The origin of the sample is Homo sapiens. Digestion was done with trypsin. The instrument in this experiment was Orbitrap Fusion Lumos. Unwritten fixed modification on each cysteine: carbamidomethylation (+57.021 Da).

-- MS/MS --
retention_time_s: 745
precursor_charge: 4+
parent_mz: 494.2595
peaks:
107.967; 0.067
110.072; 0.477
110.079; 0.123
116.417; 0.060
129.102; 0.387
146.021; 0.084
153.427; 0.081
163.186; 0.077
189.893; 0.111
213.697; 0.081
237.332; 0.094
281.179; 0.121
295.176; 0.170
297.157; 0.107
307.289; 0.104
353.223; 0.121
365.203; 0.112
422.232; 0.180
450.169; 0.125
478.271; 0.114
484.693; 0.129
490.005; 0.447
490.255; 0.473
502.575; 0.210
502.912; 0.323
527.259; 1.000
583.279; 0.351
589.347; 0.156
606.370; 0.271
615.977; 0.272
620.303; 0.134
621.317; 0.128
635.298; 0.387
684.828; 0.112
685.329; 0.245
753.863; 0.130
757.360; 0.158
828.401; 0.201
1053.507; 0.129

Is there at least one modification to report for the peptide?
No modifications to list.

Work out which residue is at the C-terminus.
That is arginine (R).

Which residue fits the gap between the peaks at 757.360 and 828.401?
Gap: 71.041 | Match: alanine (A) | Residue mass: 71.037

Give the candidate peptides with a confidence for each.
KVLQHVSEPQAHQESTR - 0.99

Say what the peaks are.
[(620.30, "y5"), (757.36, "y6"), (828.40, "y7"), (1053.51, "y9"), (527.26, "y9++"), (635.30, "y11++"), (684.83, "y12++"), (502.58, "y13+++"), (615.98, "y16+++"), (606.37, "b5"), (353.22, "b6++"), (589.35, "b5-NH3"), (295.18, "b5-NH3++"), (490.01, "precursor-NH3++++"), (297.16, "int. PQA"), (110.07, "imm H"), (490.26, "precursor-NH3++++ M+1"), (502.91, "y13+++ M+1")]

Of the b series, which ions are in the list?
b5 and b6.

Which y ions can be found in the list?
y5, y6, y7, y9, y11, y12, y13 and y16.

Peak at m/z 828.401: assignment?
You are looking at y7 at m/z 828.401, which corresponds to the last 7 residues (AHQESTR), charge 1+.

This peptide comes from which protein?
Sperm acrosome-associated protein 9 (SPACA9, Q96E40), residues 161 to 177.